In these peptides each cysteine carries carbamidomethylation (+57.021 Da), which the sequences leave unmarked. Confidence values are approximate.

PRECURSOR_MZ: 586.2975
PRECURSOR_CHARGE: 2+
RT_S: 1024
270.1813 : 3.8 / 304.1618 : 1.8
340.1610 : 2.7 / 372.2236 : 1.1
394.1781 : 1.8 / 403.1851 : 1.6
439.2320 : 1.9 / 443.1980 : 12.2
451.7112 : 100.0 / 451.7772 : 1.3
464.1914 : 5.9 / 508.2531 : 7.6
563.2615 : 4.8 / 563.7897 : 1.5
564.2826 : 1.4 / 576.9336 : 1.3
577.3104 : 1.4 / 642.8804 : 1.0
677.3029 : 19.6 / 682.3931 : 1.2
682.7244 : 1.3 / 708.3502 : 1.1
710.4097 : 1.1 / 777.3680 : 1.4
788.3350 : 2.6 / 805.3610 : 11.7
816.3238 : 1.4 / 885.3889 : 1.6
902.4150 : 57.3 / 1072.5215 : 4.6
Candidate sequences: {"VGLPQNVCER": "very strong"}
Modified residues: only the fixed ones
Theoretical neutral mass: 1170.5815 Da
Precursor mass error: -0.9 ppm
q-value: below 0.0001
Organism: Myxococcus xanthus
Order not shown by the fragments: E9-R10
Fragment matches:
270.1813 b3
304.1618 y2
340.1610 internal PQN
394.1781 y6-H2O^2
403.1851 y6^2
439.2320 internal PQNV
443.1980 y7-NH3^2
451.7112 y7^2
464.1914 y3
508.2531 y8^2
563.2615 y4
677.3029 y5
788.3350 y6-NH3
805.3610 y6
885.3889 y7-NH3
902.4150 y7
1072.5215 y9

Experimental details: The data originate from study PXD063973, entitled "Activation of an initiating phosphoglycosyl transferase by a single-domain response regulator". The analysed material came from Myxococcus xanthus DK 1622. The sample: strain: DK1622 background; material: cells. The protease used was trypsin. The instrument in this experiment was Orbitrap Exploris 480; ions were fragmented by HCD.